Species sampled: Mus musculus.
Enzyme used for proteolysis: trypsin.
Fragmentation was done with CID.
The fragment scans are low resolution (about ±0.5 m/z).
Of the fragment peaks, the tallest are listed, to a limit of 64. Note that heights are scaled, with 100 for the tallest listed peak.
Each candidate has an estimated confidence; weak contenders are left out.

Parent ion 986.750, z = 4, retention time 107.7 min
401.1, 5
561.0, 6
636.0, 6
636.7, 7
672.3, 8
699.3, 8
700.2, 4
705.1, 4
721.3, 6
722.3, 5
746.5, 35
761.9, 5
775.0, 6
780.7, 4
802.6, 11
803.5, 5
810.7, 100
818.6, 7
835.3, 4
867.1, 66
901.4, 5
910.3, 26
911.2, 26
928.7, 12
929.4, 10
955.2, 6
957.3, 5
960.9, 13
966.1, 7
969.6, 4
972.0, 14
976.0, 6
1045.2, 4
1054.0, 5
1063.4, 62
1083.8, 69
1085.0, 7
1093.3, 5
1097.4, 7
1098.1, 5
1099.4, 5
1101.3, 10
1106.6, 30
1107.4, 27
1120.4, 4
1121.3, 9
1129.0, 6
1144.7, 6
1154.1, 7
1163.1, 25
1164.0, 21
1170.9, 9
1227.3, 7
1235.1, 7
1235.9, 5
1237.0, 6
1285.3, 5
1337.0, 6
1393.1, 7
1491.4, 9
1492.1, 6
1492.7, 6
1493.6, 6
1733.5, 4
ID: [TMT6plex]-IVADAPSC[Carbamidomethyl]DISNFISPNPIVLPSPLTSFGGSC[Carbamidomethyl]PER
Match probability: 90%
Calculated monoisotopic mass: 3942.9699 Da | Matched intensity: 47% | Bond coverage: 11 of 34 | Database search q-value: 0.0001 | From protein: Teneurin-1 (Tenm1, Q9WTS4) | Location: 968-1002
Peak annotations:
b13++: 810.7
b14++: 867.1
y20++: 1063.4
y14++: 746.5
y21++: 1106.6
y22++: 1163.1
y14: 1491.4
b19++: 1121.3
b20++: 1170.9
b5: 699.3
b21++: 1227.3
y10: 1097.4
y22-H2O++: 1154.1
y23++: 1237.0
y3: 401.1
b5 13C: 700.2
y6: 705.1